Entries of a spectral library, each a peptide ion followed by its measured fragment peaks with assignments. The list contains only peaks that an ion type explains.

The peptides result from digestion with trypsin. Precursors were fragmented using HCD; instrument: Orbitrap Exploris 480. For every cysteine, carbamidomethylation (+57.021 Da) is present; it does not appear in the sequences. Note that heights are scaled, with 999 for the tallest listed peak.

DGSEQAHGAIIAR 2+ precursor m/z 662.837
600.381: 999 [y6],
737.438: 983 [y7],
808.478: 672 [y8],
175.119: 444 [y1],
110.071: 283 [immonium H],
369.223: 282 [y7++],
936.533: 213 [y9],
605.323: 202 [y12++],
260.087: 194 [b3],
460.263: 188 [y9-NH3++],
246.155: 183 [y2],
654.321: 175 [precursor-NH3++],
543.360: 161 [y5],
371.118: 156 [b4-H2O],
359.241: 153 [y3],
653.829: 146 [precursor-H2O++],
242.077: 138 [b3-H2O],
472.323: 127 [y4],
389.128: 126 [b4],
576.806: 120 [y11++],
966.420: 109 [b10],
533.290: 99 [y10++],
173.055: 97 [b2],
853.347: 91 [b9],
725.283: 83 [b7],
524.288: 81 [y10-H2O++],
258.108: 79 [internal EQ],
1079.505: 78 [b11],
217.081: 76 [internal SE],
588.225: 74 [b6],
404.742: 73 [y8++],
199.071: 71 [internal SE-H2O],
1065.579: 70 [y10],
517.187: 61 [b5],
697.289: 60 [a7],
209.103: 59 [internal AH],
468.772: 59 [y9++],
499.174: 58 [b5-H2O],
919.512: 58 [y9-NH3],
568.292: 57 [y11-NH3++],
596.810: 56 [y12-NH3++],
229.129: 56 [y2-NH3],
782.307: 54 [b8],
232.093: 53 [a3]
Assignment confidence: 99%

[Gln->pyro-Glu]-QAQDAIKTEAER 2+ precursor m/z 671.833
733.381: 999 [y6],
426.159: 939 [b4],
605.287: 600 [y5],
846.466: 470 [y7],
175.119: 447 [y1],
311.133: 386 [b3],
917.501: 216 [y8],
1032.528: 213 [y9],
375.197: 185 [y3],
459.256: 182 [y8++],
504.238: 153 [y4],
367.193: 96 [y6++]
Assignment confidence: 99%

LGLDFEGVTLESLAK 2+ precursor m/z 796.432
120.080: 999 [immonium F],
129.101: 787 [y1-H2O],
917.523: 639 [y9],
171.111: 582 [b2],
147.112: 413 [y1],
1046.572: 372 [y10],
1308.650: 357 [y12],
286.138: 350 [internal GLD],
1193.620: 347 [y11],
399.222: 333 [b4],
761.434: 322 [y7],
215.137: 291 [internal TL],
143.116: 250 [a2],
201.123: 244 [y2-NH3],
197.127: 228 [internal TL-H2O],
235.106: 218 [internal DF-CO],
229.116: 211 [internal LD],
418.260: 207 [y4],
263.100: 169 [internal DF],
1028.543: 161 [y10-H2O],
218.148: 160 [y2],
130.085: 158 [y1-NH3],
284.195: 135 [b3],
660.380: 126 [y6],
547.300: 125 [y5],
185.127: 125 [internal LA],
860.502: 125 [y8],
243.132: 124 [internal LE],
200.137: 113 [y2-H2O],
157.132: 108 [internal LA-CO],
331.229: 99 [y3],
187.141: 99 [internal TL-CO],
433.205: 98 [internal GLDF]
Assignment confidence: 99%